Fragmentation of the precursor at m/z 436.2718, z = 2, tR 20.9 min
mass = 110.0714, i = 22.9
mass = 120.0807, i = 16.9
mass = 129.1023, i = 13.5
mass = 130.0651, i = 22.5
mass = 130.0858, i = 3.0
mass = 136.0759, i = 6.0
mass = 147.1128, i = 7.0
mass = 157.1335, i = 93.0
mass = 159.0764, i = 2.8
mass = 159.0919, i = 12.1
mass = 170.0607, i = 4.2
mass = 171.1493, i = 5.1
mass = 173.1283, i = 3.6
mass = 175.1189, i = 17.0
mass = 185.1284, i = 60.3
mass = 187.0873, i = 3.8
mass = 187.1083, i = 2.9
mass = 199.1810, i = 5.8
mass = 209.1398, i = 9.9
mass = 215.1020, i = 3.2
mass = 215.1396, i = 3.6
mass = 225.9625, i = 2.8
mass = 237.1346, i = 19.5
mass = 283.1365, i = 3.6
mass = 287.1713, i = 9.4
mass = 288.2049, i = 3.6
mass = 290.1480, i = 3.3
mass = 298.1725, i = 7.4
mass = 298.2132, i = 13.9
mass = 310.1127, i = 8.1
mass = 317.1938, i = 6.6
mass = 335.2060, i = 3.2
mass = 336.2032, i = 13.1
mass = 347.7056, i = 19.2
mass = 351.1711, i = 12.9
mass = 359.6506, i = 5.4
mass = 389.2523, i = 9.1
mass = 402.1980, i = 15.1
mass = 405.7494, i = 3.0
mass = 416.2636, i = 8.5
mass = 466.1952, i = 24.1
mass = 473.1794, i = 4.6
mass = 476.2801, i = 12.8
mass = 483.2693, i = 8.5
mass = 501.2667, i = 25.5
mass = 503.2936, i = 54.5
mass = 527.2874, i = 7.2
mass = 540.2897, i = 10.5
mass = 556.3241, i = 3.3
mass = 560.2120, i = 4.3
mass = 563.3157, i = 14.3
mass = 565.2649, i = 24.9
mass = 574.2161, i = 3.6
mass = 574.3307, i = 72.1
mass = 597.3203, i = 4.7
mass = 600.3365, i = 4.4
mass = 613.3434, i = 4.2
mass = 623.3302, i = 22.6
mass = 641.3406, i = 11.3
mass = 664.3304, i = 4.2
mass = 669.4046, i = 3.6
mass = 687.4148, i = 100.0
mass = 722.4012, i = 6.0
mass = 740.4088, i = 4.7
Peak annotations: {"157.1335": "a2", "159.0764": "internal-AS", "175.1189": "y1", "185.1284": "b2", "187.1083": "internal-SV", "298.2132": "b3", "317.1938": "y3", "335.2060": "y7-H2O 2+", "416.2636": "y4", "503.2936": "y5", "556.3241": "y6-H2O", "574.3307": "y6", "669.4046": "y7-H2O", "687.4148": "y7"}
Possible sequences:
  AILASVAAR, probability 0.99
Modifications: none
Elemental formula: C38H70N12O11
Precursor mass error: +0.4 ppm
Share of listed intensity explained: 48%
Bonds covered: 6 of 8
Observed mass: 870.529 Da
Another precursor seems to contribute: HVVFGTVVDGM(ox)K, charge 3, m/z 435.56; its peaks: y1 147.1128, b2 237.1346, b3 336.2032, y3 351.1711, y4 466.1952, b4 483.2693, b5 540.2897, y5 565.2649, b6 641.3406, y6 664.3304, b7 740.4088

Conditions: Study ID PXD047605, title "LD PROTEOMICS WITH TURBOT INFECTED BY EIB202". Species sampled: Scophthalmus maximus. The peptides come from proteins digested with trypsin. Instrument used: Q Exactive HF. Fragmentation used: HCD.